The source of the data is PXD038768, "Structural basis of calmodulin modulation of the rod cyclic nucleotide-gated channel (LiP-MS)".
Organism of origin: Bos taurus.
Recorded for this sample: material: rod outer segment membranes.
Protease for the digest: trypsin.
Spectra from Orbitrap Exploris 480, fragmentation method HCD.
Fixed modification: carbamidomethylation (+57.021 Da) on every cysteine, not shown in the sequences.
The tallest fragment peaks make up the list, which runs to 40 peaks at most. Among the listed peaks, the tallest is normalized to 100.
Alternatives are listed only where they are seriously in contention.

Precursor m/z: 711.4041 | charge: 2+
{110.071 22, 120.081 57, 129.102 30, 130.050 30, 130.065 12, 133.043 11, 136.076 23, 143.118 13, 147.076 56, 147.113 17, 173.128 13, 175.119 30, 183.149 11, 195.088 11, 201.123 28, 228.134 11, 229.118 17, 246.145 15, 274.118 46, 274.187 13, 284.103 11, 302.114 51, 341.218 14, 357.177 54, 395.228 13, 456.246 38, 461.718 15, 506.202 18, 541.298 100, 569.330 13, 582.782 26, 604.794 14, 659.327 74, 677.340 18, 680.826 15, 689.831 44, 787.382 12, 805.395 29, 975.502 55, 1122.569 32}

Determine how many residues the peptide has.
Residues: 13.

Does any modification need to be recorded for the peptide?
No, none to report.

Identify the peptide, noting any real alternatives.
{"DIQVIVNVPPTVQ": "99%"}

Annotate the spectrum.
130.05  y1-NH3
147.08  y1
201.12  a2
228.13  y2-H2O
229.12  b2
246.15  y2
341.22  int IQV
357.18  b3
395.23  int VPPT
456.25  b4
541.30  y5
569.33  b5

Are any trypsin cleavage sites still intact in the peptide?
None present.

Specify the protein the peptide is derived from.
Neural cell adhesion molecule 1 (NCAM1, P31836), residues 203 to 215.

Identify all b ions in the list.
b2, b3, b4 and b5.

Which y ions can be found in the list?
y1, y2 and y5.